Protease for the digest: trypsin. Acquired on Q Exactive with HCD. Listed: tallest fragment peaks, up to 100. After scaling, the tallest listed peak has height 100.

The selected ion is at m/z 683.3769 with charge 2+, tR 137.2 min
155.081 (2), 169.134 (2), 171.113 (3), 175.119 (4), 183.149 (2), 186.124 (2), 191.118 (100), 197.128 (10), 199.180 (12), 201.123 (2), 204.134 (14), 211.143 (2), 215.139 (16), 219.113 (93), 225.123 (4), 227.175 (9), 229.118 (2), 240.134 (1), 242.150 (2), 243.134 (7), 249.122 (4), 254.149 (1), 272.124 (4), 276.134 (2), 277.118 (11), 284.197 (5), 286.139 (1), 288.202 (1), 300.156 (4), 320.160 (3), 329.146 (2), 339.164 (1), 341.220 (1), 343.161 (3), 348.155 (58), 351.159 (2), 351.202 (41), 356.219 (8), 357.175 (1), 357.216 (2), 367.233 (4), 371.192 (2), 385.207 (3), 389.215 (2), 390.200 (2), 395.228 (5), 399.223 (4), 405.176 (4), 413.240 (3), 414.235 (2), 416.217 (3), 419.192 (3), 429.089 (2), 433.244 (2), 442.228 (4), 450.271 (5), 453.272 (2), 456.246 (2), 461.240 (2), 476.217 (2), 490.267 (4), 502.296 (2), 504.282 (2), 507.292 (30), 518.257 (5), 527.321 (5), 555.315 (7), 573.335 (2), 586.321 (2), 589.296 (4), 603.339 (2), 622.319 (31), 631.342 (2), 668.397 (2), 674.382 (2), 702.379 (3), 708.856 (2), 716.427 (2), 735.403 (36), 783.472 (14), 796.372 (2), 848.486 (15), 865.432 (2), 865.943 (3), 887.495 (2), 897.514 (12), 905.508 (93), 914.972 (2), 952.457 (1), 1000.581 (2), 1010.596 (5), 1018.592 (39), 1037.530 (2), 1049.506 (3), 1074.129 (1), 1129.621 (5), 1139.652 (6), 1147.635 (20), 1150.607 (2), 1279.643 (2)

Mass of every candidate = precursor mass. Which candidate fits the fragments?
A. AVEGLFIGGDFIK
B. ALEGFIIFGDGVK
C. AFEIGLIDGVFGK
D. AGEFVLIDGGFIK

AFEIGLIDGVFGK, labeled C. How many b and y ions does each candidate match? 3 for A, 6 for B, 15 for C and 1 for D.

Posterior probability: 99%
Interpreted peaks:
m/z 204.134: y2
m/z 351.202: y3
m/z 450.271: y4
m/z 507.292: y5
m/z 622.319: y6
m/z 735.403: y7
m/z 848.486: y8
m/z 905.508: y9
m/z 1018.592: y10
m/z 1147.635: y11
m/z 219.113: b2
m/z 348.155: b3
m/z 461.240: b4
m/z 518.257: b5
m/z 631.342: b6
m/z 186.124: y2-H2O
m/z 433.244: y4-NH3
m/z 490.267: y5-NH3
m/z 887.495: y9-H2O
m/z 1000.581: y10-H2O
m/z 1129.621: y11-H2O
m/z 191.118: a2
m/z 320.160: a3
m/z 171.113: internal IG
m/z 201.123: internal ID-CO
m/z 215.139: internal EI-CO
m/z 225.123: internal EI-H2O
m/z 229.118: internal ID
m/z 243.134: internal EI
m/z 249.122: internal FE-CO
m/z 272.124: internal DGV
m/z 277.118: internal FE
m/z 284.197: internal IGL
m/z 286.139: internal IDG
m/z 300.156: internal EIG
m/z 385.207: internal IDGV
m/z 390.200: internal FEI
m/z 399.223: internal GLID
m/z 413.240: internal EIGL
m/z 419.192: internal DGVF
Likely co-fragmented peptide: LLEINPLAIVDR/2 at m/z 683.41, with y1 175.119, b2 227.175, b3 356.219, y3 389.215, y4 502.296, y5 573.335, y7 783.472, y8 897.514, y9 1010.596